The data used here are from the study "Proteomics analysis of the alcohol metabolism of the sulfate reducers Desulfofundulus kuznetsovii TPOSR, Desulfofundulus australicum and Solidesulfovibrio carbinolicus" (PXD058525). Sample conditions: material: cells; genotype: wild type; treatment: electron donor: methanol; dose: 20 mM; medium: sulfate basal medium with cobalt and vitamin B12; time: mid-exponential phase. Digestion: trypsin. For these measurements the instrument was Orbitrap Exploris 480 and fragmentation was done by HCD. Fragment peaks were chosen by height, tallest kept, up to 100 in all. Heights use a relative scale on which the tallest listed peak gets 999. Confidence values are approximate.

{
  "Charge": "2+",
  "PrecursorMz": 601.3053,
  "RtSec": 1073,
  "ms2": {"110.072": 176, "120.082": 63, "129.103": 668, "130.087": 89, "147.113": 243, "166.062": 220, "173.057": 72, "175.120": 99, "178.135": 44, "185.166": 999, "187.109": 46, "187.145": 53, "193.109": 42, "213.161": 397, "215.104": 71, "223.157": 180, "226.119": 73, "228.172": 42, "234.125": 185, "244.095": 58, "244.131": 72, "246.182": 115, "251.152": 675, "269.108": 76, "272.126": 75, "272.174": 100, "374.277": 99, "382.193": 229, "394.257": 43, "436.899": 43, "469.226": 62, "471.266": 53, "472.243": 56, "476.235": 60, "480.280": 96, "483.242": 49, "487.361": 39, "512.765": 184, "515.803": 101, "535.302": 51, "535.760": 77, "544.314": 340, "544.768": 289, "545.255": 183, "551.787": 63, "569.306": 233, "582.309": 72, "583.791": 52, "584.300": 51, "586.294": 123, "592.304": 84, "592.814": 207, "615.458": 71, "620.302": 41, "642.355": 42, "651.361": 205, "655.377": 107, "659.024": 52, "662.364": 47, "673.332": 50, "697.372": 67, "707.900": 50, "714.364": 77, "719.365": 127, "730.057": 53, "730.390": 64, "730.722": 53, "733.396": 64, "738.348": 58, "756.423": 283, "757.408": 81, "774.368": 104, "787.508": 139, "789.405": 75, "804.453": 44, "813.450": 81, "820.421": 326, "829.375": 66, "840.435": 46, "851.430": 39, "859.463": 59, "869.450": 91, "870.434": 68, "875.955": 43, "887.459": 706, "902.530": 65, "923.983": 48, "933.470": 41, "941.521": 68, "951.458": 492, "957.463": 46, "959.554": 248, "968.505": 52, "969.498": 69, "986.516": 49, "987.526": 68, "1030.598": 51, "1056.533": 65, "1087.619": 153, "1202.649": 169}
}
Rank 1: LHMTHIM[+15.9949]FR (prob. 0.99)
Modifications: oxidation on M7 | Elemental formula: C53H84N16O12S2 | Share of listed intensity explained: 36% | Cleavages seen: 7 of 8 | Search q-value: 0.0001 | Neutral mass: 1200.596 Da
Ions assigned: 887.459 y7-CH4SO, 251.152 b2, 951.458 y7, 820.421 y6, 544.768 y8++, 756.423 y6-CH4SO, 569.306 parent-CH4SO++, 382.193 b3, 512.765 y8-CH4SO++, 545.255 internal-HIM[+15.9949]F, 223.157 a2, 110.072 immonium H, 719.365 y5, 175.120 y1, 592.304 parent-H2O++, 535.760 y8-H2O++, 582.309 y4, 120.082 immonium F, 469.226 y3, 476.235 y7++, 483.242 b4, 620.302 b5